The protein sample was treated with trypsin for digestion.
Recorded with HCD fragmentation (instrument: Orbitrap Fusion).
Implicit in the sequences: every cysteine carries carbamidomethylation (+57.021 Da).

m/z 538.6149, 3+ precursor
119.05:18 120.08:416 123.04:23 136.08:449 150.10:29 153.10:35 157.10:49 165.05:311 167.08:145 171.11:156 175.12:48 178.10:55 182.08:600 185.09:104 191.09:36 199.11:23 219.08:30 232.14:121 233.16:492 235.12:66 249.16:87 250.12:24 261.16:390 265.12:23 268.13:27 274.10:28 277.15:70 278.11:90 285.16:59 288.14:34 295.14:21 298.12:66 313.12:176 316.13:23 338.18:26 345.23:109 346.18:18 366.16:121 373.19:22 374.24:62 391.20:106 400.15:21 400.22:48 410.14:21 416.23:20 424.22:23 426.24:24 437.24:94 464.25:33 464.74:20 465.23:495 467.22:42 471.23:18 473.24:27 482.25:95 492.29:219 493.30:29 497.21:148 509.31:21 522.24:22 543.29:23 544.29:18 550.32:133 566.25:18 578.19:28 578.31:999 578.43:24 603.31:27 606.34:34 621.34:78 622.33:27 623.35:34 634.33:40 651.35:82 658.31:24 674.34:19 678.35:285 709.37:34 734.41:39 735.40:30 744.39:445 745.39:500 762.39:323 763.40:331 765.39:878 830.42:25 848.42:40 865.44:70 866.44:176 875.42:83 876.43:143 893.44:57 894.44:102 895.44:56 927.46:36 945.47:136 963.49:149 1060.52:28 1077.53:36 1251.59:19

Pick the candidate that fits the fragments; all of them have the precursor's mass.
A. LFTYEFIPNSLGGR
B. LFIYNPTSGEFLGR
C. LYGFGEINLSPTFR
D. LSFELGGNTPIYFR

LFIYNPTSGEFLGR, listed as B.

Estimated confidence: almost certain
Peak annotations:
immonium F: 120.08
immonium Y: 136.08
y1: 175.12
y2: 232.14
a2: 233.16
b2: 261.16
int. SGE: 274.10
y3: 345.23
b3: 374.24
int. IYN: 391.20
int. FIY: 424.22
y9-H2O++: 473.24
y9++: 482.25
y4: 492.29
y5: 621.34
a5: 623.35
b5-NH3: 634.33
b5: 651.35
y6: 678.35
y7: 765.39
y8-H2O: 848.42
y8: 866.44
y9-H2O: 945.47
y9: 963.49
y10: 1077.53